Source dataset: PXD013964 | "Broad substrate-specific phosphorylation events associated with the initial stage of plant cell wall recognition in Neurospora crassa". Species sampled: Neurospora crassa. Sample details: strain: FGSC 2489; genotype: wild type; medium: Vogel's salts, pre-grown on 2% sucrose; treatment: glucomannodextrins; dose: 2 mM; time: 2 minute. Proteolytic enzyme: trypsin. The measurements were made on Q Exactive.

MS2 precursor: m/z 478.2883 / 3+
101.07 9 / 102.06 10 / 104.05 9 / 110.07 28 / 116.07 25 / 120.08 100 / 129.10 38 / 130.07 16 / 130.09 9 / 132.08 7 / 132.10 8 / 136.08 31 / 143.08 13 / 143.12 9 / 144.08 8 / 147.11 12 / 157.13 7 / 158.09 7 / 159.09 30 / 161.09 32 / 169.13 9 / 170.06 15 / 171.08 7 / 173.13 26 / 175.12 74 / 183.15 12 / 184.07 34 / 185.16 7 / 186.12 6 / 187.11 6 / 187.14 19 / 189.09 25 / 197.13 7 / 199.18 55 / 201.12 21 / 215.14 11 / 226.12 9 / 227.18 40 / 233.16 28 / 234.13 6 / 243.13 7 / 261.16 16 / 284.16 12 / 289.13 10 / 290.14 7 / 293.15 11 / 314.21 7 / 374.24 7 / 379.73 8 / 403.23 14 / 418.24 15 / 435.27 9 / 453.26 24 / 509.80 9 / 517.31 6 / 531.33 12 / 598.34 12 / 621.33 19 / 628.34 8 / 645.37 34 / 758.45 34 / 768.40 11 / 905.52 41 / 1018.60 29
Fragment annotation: y1 = 175.12 | y2 = 290.14 | y3 = 403.23 | y4 = 531.33 | y5 = 645.37 | y6 = 758.45 | y6++ = 379.73 | y7 = 905.52 | y7++ = 453.26 | y8 = 1018.60 | y8++ = 509.80 | b2 = 189.09 | y1-NH3 = 158.09 | y5-NH3 = 628.34 | b2-H2O = 171.08 | b3-H2O = 284.16 | a2 = 161.09 | SI-CO internal = 173.13 | II-CO internal = 199.18 | SI internal = 201.12 | II internal = 227.18 | LF-CO internal = 233.16 | LF internal = 261.16 | SII internal = 314.21 | ILF internal = 374.24 | imm F = 120.08
Peptide matches:
- TSIILFLNKIDR: 99%
Modifications: none
Elemental formula: C66H113N17O18
Monoisotopic mass: 1431.8449 Da
Precursor mass error: -1.3 ppm
Source protein: Guanine nucleotide-binding protein alpha-1 subunit (gna-1, Q05425)